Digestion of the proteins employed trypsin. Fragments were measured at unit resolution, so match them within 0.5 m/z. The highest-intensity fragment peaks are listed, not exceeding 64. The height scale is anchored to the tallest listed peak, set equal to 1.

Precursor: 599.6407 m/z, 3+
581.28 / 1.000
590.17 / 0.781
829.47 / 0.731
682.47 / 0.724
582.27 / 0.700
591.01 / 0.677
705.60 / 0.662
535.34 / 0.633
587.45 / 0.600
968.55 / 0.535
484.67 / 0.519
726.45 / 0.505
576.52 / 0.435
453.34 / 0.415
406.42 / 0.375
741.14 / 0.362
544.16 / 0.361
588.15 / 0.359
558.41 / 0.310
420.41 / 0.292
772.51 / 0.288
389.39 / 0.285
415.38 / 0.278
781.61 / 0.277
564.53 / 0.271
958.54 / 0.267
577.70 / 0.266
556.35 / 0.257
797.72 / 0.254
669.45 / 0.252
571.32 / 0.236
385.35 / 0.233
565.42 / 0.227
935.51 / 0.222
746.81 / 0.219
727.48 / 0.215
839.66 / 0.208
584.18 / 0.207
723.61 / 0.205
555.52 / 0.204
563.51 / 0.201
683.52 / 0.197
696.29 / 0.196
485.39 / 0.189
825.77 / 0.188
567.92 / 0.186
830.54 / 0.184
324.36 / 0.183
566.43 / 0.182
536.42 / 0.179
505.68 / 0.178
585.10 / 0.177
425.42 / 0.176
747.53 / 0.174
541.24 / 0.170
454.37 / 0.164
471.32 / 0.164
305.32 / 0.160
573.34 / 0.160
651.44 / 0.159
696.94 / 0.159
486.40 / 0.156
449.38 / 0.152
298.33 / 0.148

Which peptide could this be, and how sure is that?
QLADQIGLEFFETSAK
Confidence in the match: almost certain, 99%

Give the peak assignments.
y3 at 305.32; y4 at 406.42; y7++ at 415.38; b8++ at 420.41; b9++ at 484.67; y5 at 535.34; b5 at 556.35; b10++ at 558.41; b6-H2O at 651.44; b6 at 669.45; y6 at 682.47; y6 isotope at 683.52; b7 at 726.45; b7 isotope at 727.48; b14-H2O++ at 781.61; y7 at 829.47; y7 isotope at 830.54; y8 at 958.54; b9 at 968.55

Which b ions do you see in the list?
b5, b6, b7, b8, b9 and b10.